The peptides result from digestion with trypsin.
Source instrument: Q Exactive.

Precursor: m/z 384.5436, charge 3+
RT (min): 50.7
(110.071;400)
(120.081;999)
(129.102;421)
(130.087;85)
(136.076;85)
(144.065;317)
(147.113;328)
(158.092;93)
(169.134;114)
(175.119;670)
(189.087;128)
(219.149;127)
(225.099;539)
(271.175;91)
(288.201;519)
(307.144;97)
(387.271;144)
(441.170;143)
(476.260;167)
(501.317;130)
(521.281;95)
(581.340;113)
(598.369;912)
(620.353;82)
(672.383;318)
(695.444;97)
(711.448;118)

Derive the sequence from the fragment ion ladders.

A precursor at m/z 384.5436 with charge 3+ means a neutral mass of 1150.609 Da.

The y ladder begins at 19.018 (water plus a proton) and is read from the C-terminus:
y1 175.119: +156.101 = R
y2 288.201: +113.082 = L/I
y3 387.271: +99.070 = V
y4 501.317: +114.046 = N
y5 598.369: +97.052 = P
y6 711.448: +113.079 = L/I
Step from the last y ion to MH+: 440.17 = residues left unassigned

From these steps alone: [440.17]LPNVLR. Leu and Ile weigh the same, so both are written L.

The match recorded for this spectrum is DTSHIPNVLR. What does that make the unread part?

440.17 Da is DTSH, whose residues add up to 440.166.
Calculated mass 1150.609 Da; observed 1150.609 Da.

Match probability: 99%
Ion assignments: Imm-H = 110.071 | y1-17 = 158.092 | y1 = 175.119 | a2 = 189.087 | SH internal = 225.099 | y2-17 = 271.175 | y2 = 288.201 | y3 = 387.271 | b4 = 441.170 | y4 = 501.317 | y5-17 = 581.340 | y5 = 598.369 | y6 = 711.448